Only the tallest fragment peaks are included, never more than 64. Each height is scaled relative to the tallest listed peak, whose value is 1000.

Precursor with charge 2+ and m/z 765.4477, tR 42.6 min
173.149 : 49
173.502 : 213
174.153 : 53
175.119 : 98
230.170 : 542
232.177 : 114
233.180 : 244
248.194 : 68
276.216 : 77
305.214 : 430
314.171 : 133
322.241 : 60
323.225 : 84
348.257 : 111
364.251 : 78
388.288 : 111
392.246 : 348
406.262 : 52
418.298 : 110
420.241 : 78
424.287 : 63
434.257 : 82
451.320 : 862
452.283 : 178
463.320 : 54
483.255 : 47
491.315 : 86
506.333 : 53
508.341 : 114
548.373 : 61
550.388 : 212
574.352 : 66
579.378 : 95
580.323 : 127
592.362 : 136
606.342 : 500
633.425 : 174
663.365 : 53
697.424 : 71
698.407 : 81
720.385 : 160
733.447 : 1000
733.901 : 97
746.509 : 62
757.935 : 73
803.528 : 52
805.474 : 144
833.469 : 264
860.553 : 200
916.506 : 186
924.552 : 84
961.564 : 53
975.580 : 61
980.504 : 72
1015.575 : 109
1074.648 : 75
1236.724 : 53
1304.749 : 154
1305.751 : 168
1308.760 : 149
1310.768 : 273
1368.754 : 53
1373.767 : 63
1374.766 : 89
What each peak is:
mz,ion
451.320,y1 +K[TMTpro]
550.388,y2 +V
697.424,y3 +M[Oxidation]
924.552,y6 +GGL
392.246,b1 +[TMTpro]-S
491.315,b2 +V
606.342,b3 +D
663.365,b4 +G
720.385,b5 +G
833.469,b6 +L
980.504,b7 +M[Oxidation]
633.425,y3-CH4SO
746.509,y4-CH4SO
803.528,y5-CH4SO
860.553,y6-CH4SO
975.580,y7-CH4SO
1074.648,y8-CH4SO
916.506,b7-CH4SO
1015.575,b8-CH4SO
364.251,a1
463.320,a2
805.474,a6
733.447,parent-CH4SO++
305.214,intact tag
Proposed peptide: [TMTpro]-SVDGGLM[Oxidation]VK[TMTpro]
ID confidence: firm, 99%
Chemical formula: C54[13C]14H118N12[15N]4O20S | Calculated mass: 1528.8780 Da | Error: +1.9 ppm | Matched intensity: 54% | Bond coverage: 8 of 8 | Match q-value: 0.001 | Neutral mass: 1528.881 Da | Residues the ladder does not order: none

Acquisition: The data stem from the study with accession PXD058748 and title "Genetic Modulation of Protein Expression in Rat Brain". Species of origin: Rattus norvegicus. Conditions of this sample: material: whole brain. Digestion of the proteins employed trypsin. Which instrument and fragmentation? Orbitrap Fusion and HCD.